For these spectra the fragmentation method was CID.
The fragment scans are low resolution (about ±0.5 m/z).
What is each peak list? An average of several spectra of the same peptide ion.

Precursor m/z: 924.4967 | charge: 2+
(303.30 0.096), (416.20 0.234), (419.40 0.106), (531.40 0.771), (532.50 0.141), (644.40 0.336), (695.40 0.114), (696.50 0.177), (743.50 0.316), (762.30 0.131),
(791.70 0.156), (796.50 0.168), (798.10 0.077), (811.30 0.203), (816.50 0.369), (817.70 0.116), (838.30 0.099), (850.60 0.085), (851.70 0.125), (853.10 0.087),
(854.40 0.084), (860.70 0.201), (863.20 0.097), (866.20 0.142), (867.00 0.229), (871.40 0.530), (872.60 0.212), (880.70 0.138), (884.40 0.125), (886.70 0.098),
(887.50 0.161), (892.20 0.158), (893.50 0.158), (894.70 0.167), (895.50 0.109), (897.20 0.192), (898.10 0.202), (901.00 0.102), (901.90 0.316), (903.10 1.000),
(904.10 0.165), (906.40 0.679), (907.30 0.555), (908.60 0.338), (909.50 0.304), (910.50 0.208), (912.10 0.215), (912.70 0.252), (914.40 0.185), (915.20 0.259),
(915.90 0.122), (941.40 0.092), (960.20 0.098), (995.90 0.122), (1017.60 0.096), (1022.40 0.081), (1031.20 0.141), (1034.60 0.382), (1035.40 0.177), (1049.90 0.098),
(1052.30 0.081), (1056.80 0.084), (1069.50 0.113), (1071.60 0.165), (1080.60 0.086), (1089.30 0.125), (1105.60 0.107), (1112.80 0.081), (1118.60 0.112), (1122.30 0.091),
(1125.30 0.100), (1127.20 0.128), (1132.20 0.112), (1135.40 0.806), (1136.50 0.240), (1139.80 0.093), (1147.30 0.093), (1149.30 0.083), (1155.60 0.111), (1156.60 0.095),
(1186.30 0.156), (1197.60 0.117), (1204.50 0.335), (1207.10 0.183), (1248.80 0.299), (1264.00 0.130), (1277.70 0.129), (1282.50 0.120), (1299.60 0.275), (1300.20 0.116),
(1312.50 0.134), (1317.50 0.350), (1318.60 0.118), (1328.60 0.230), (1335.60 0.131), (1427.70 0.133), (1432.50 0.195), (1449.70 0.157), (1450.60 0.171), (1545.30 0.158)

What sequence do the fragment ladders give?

Neutral precursor mass: 1846.979 Da, from m/z 924.4967 at charge 2+.

From a start of water plus a proton (19.018), the y ions read from the C-terminal end:
y2 303.30: +284.28 = tentatively F + H, or H + M(+15.99), or K/Q + R, order unknown
y3 416.20: +112.90 = L/I
y4 531.40: +115.20 = D
y5 644.40: +113.00 = L/I
y6 743.50: +99.10 = V
y7 871.40: +127.90 = K/Q
y8 1034.60: +163.20 = Y
y9 1135.40: +100.80 = T
y10 1248.80: +113.40 = L/I
y11 1335.60: +86.80 = S
y12 1449.70: +114.10 = N
Interval from the last y ion to the full peptide (MH+): 398.29 = a gap, not read here

Series: b; read from: N-terminus; start: a proton (1.007):
b 1105.60: +1104.59 = a gap, not read here
b 1204.50: +98.90 = V
b 1317.50: +113.00 = L/I

From these steps alone: [398.29]NSLTY(K/Q)VLDL[284.28]. L stands for leucine or isoleucine, which have the same mass.

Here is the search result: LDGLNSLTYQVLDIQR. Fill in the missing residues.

398.29: LDGL, 398.217 by calculation
284.28: QR, 284.160 by calculation
The peptide's calculated mass is 1846.979 Da.

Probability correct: 0.99
Ion assignments:
y9 1135.40
y4 531.40
y7 871.40
y8 1034.60
b12 1317.50
y5 644.40
b11 1204.50
y6 743.50
y10 1248.80
b12-H2O 1299.60
y9 13C 1136.50
y3 416.20
y7 13C 872.60
y8 13C 1035.40
y12 13C 1450.60
b8-H2O 796.50
y12 1449.70
y4 13C 532.50
y11 1335.60
b12 13C 1318.60
b7-H2O 695.40
y9-NH3 1118.60
b10 1105.60
y2 303.30